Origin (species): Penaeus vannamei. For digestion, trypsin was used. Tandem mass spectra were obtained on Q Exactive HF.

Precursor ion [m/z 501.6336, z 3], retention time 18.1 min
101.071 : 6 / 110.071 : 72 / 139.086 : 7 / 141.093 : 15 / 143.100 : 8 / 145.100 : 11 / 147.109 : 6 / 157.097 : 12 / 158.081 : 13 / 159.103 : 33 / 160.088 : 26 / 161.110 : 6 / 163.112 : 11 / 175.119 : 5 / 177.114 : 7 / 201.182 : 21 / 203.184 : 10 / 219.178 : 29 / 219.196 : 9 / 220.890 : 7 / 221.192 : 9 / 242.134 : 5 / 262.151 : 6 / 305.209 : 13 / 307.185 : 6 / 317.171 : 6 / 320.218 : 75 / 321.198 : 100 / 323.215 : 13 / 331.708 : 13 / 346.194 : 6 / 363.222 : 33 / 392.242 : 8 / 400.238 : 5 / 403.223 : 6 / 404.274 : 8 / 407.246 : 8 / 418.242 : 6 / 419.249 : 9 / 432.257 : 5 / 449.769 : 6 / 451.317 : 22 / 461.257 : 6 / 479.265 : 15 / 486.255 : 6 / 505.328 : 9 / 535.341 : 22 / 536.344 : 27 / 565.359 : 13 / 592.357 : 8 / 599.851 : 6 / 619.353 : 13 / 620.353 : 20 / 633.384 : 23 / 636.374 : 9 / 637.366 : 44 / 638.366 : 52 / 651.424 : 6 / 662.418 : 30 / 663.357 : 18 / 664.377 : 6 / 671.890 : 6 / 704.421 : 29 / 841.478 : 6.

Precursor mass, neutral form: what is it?
Using (m/z − 1.00728) × 3, the mass is 1501.879 Da.

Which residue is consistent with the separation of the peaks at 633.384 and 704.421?
Gap 71.037: alanine (A), residue mass 71.037.

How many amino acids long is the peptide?
8 residues long.

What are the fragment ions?
y1 (451.317), y2 (565.359), y3^2 (331.708), y4^2 (400.238), b1 (392.242), b2 (505.328), b3 (633.384), b4 (704.421), b5 (841.478), b6-17^2 (461.257), Imm-Q (101.071), Imm-H (110.071), whole tag (305.209)

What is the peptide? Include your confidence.
(+304.21)-SIQAHPNK(+304.21), probability 0.99

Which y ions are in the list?
y1, y2, y3 and y4.

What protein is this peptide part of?
Mannose-6-phosphate isomerase (C7M84_004860, A0A3R7SV40), residues 99 to 106.